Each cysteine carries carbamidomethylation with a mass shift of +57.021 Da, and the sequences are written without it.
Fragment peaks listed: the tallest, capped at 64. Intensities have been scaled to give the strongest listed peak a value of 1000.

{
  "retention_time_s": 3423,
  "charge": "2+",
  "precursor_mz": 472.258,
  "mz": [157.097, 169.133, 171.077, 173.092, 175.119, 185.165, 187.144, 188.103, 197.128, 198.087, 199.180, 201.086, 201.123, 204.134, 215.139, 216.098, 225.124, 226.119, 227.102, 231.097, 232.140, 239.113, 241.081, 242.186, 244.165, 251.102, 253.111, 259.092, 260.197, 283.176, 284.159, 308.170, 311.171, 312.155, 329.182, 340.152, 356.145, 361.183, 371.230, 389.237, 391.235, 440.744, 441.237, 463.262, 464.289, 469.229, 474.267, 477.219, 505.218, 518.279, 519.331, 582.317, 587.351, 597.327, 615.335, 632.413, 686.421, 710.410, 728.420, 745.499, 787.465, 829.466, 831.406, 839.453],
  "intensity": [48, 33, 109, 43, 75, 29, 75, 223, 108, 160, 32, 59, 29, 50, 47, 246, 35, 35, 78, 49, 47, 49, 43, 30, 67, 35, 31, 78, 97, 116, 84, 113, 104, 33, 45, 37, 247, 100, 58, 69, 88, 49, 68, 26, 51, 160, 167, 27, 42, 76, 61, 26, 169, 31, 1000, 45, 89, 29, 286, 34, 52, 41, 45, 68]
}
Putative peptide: NTLPEELK
Conf.: near certain
Runners-up: none
Modified residues: none
Molecular formula: C41H70N10O15
Calculated monoisotopic mass: 942.5022 Da
Protein: Anthranilate synthase component II (trpG, O66825)
Taxon: Aquifex aeolicus
What each peak is:
internal TL-CO: 187.14
a2: 188.10
internal TL-H2O: 197.13
b2-H2O: 198.09
internal TL: 215.14
b2: 216.10
internal PE: 227.10
internal EE-CO: 231.10
internal EE-H2O: 241.08
y2-H2O: 242.19
internal EE: 259.09
y2: 260.20
y5++: 308.17
b3-H2O: 311.17
b3-NH3: 312.16
b3: 329.18
internal PEE: 356.15
y3-H2O: 371.23
y3: 389.24
internal TLPE: 441.24
internal LPEE: 469.23
y4: 518.28
y5-H2O: 597.33
y5: 615.34
y6-H2O: 710.41
y6: 728.42
y7: 829.47

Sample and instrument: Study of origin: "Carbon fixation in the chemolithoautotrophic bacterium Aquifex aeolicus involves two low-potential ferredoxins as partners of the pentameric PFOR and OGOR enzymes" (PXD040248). The sample originates from Aquifex aeolicus. The sample: strain: VF5; material: cells; medium: SME mineral medium with thiosulfate under H2/CO2; time: late exponential phase; extract: total protein extract (5% SDS), S-Trap digestion. enzyme=trypsin. Which instrument and fragmentation? Q Exactive and HCD.